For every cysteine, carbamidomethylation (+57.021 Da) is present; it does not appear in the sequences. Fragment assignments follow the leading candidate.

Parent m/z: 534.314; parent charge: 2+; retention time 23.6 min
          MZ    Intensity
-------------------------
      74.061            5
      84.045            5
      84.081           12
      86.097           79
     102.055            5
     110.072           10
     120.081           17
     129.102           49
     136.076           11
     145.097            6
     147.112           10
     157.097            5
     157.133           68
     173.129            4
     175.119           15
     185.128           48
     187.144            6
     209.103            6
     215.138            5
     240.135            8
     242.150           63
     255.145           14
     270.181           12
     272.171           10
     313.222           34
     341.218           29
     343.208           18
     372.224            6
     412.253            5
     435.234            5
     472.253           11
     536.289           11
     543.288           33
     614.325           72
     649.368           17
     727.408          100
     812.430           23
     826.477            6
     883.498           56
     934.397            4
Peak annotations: y1+ = 175.119, y2+ = 272.171, y3+ = 343.208, y4+ = 472.253, y5+ = 543.288, y6+ = 614.325, y7+ = 727.408, y8+ = 826.477, y9+ = 883.498, b2+ = 185.128, b3+ = 242.150, b4+ = 341.218, y2-NH3+ = 255.145, a2+ = 157.133, a4+ = 313.222, internal GV-CO = 129.102, internal GV = 157.097, internal LGV = 270.181, immonium E-H2O = 84.045, immonium L/I = 86.097, immonium E = 102.055
Top candidate: ALGVIAAEAPR
ID confidence: 0.99
Mods: none
Intensity explained: 81%
Backbone bonds with an ion: 9 of 10
Protein: Tripartite motif-containing protein 72 (TRIM72, Q6ZMU5)

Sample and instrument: The biological source of the sample is Homo sapiens. Recorded for this sample: run type: fraction series; strain: MHCC97H; material: cells; health: hepatocellular carcinoma; method: Q Exactive, data-dependent LC-MS/MS; fraction: fraction 5. For these spectra the fragmentation method was HCD.